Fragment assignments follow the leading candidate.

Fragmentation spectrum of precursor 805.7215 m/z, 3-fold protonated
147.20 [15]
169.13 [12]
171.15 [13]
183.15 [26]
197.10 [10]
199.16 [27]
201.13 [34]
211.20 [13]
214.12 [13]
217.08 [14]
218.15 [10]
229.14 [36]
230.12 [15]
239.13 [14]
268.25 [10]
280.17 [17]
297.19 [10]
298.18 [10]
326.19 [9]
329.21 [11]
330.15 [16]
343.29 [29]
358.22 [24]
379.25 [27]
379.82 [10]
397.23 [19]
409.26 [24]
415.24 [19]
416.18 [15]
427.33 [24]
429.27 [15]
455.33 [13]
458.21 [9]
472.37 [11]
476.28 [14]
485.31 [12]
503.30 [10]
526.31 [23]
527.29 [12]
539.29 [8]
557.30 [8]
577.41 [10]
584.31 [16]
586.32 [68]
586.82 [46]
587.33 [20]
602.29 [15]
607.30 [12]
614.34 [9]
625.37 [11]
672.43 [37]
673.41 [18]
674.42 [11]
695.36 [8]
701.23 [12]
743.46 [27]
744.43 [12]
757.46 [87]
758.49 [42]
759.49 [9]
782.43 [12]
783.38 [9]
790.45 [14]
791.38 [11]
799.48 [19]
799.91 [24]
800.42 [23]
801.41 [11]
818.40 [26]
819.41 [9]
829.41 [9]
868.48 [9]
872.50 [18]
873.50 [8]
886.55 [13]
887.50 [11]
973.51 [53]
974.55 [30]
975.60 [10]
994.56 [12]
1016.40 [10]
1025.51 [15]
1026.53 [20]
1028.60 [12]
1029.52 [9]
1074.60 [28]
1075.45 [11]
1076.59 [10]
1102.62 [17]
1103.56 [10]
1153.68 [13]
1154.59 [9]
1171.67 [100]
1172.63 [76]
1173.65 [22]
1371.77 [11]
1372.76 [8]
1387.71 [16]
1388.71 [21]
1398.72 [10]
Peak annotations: 147.20 (y1), 197.10 (b2-17), 214.12 (b2), 329.21 (b3), 343.29 (y3), 455.33 (y4-17), 472.37 (y4), 503.30 (b5), 584.31 (b6-18), 586.32 (y11(2+)), 602.29 (b6), 672.43 (b7-17), 673.41 (b7-17+i), 757.46 (y7), 758.49 (y7+i), 799.48 (y15(2+)), 818.40 (b8), 819.41 (b8+i), 868.48 (y8-18), 886.55 (y8), 973.51 (y9), 974.55 (y9+i), 1028.60 (b10), 1029.52 (b10+i), 1074.60 (y10), 1075.45 (y10+i), 1171.67 (y11), 1172.63 (y11+i), 1387.71 (y13)
Sequence: VNDSSVSEPISEPTSEPTSEPVK
Confidence: 0.99
Molecular formula: C101H163N25O43; Theoretical neutral mass: 2414.1337 Da; Precursor mass error: +3.7 ppm; Bonds covered: 14 of 22; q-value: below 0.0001

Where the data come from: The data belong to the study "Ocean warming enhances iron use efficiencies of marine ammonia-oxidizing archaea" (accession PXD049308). Sampled organism(s): Nitrosopumilus maritimus SCM1. Sample details: strain: SCM1; material: whole cells; medium: trace metal clean medium with 1 mM ammonia. Peptides were produced with trypsin as the protease. Acquisition instrument: Orbitrap Fusion. Fragments were measured at unit resolution, so match them within 0.5 m/z.